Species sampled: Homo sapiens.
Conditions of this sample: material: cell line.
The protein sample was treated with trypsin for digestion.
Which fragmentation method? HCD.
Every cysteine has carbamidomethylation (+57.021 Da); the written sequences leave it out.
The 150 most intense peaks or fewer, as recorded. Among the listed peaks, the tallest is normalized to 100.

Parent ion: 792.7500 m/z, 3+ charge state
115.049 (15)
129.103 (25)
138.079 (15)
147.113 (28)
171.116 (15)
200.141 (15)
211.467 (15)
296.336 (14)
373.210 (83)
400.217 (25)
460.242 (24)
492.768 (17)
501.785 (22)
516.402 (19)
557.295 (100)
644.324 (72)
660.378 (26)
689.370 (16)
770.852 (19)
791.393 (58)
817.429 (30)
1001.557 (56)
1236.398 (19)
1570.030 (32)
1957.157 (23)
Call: QVIHPNQIAVVQ[+0.9840]EQFSPSPEK
Estimated probability: 0.50
Other contenders: QVIHPNQIAVVQEQ[+0.9840]FSPSPEK (0.35)
The peaks do not settle the modification site.
Protein match: Citramalyl-CoA lyase, mitochondrial (CLYBL, Q8N0X4)
Organism: Homo sapiens
Observed mass: 2375.228 Da
Assignments for the first candidate: y1-H2O = 129.10, y1 = 147.11, a2 = 200.14, y3 = 373.21, b7-H2O(2+) = 400.22, y4 = 460.24, b9-NH3(2+) = 492.77, y5 = 557.30, y6 = 644.32, b6 = 689.37, b7 = 817.43, b9 = 1001.56